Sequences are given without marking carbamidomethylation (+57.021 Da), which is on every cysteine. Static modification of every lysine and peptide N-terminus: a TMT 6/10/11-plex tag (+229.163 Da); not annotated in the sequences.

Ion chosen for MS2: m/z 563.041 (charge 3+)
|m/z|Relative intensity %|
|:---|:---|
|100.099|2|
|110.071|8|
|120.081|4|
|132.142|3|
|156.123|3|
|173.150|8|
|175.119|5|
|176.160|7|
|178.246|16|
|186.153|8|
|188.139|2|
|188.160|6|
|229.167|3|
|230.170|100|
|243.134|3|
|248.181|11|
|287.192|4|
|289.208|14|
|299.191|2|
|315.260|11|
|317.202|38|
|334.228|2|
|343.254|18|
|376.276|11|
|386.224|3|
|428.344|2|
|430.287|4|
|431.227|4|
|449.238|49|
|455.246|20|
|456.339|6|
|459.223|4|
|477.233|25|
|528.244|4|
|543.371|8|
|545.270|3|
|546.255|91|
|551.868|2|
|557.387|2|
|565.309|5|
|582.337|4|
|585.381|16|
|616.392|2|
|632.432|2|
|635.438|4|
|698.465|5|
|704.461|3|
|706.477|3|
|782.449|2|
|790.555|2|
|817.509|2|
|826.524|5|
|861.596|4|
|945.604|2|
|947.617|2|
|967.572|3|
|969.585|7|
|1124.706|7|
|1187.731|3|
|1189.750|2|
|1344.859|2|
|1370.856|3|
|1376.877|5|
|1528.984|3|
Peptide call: LIELQAGKK
Match probability: 90%
Modifications: only the fixed ones
Molecular formula: C69[13C]12H142N15[15N]3O19
Share of listed intensity explained: 31%
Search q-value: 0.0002
Source protein: Glucosidase 2 subunit beta (PRKCSH, P14314)
Location: 159-167
Organism: Homo sapiens
Order not fixed by the main ion series: G7-K8
Peak annotations:
- 230.170: cleaved tag
- 343.254: b1
- 585.381: b3
- 315.260: a1
- 376.276: y1
- 456.339: b2
- 826.524: b5
- 698.465: b4
- 861.596: y4
- 790.555: y3
- 1344.859: y8
- 616.392: y7 2+
- 428.344: a2
- 551.868: y6 2+
- 557.387: a3

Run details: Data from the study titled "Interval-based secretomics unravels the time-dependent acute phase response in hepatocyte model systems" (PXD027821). The sample comes from Homo sapiens. Proteins were proteolysed with trypsin. Spectra from Q Exactive.